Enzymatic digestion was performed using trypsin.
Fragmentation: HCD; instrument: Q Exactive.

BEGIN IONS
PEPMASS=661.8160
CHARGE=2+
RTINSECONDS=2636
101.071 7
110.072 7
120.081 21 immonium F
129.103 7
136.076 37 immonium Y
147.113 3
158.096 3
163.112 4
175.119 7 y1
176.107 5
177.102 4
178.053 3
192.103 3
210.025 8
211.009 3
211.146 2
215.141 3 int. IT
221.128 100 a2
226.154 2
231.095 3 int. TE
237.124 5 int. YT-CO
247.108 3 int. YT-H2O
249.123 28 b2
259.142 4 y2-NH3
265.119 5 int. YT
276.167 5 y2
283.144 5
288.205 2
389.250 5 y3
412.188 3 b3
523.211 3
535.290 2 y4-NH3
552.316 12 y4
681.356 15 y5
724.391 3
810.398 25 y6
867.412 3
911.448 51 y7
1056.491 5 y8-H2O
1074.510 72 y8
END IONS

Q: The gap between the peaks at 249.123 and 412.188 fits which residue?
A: Difference 163.065, in line with tyrosine (Y) (residue mass 163.063).

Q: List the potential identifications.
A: TFYTEEYITR
Est. probability: 99%